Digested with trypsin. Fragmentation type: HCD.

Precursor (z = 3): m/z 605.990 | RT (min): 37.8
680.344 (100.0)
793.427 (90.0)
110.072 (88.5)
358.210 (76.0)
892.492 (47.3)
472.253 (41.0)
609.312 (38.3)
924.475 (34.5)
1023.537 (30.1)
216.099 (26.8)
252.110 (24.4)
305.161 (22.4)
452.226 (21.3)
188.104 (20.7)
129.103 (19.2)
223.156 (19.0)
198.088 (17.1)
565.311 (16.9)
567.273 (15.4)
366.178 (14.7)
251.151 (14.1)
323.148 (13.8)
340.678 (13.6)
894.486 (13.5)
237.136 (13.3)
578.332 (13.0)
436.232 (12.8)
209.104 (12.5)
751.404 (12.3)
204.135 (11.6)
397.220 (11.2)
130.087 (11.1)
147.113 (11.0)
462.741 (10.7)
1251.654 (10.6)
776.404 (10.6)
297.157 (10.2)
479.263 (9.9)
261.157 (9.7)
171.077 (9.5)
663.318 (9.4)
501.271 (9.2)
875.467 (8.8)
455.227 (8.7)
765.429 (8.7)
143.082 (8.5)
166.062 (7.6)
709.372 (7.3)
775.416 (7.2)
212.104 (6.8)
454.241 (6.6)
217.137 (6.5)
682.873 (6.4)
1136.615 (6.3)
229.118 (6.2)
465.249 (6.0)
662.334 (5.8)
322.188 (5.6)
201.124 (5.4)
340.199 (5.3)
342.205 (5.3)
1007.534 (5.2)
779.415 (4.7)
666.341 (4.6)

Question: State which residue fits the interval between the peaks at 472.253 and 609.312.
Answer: A residue mass of 137.059, that of histidine (H), matches the observed gap of 137.059.

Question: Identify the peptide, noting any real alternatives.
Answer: NTVHIDVIMLAHNPGGK
Chance of being right: 0.99

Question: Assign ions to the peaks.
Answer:
* 110.07 = imm. H
* 129.10 = y1-H2O
* 130.09 = y1-NH3
* 147.11 = y1
* 188.10 = a2
* 198.09 = b2-H2O
* 201.12 = TV internal
* 204.14 = y2
* 209.10 = AH internal
* 212.10 = NP internal
* 216.10 = b2
* 223.16 = HI-CO internal
* 229.12 = ID internal
* 237.14 = VH internal
* 251.15 = HI internal
* 252.11 = HN internal
* 261.16 = y3
* 297.16 = b3-H2O
* 305.16 = y6++
* 322.19 = LAH internal
* 323.15 = AHN internal
* 340.20 = y4-H2O
* 358.21 = y4
* 366.18 = HID internal
* 397.22 = y8++
* 436.23 = LAHN internal
* 452.23 = b4
* 455.23 = y5-NH3
* 462.74 = y9++
* 465.25 = VHID internal
* 472.25 = y5
* 501.27 = y14+++
* 565.31 = b5
* 609.31 = y6
* 662.33 = b6-H2O
* 663.32 = b6-NH3
* 680.34 = b6
* 682.87 = y13++
* 751.40 = y14++
* 776.40 = y8-NH3
* 779.42 = b7
* 793.43 = y8
* 875.47 = b8-NH3
* 892.49 = b8
* 924.48 = y9
* 1023.54 = b9
* 1136.62 = b10
* 1251.65 = y12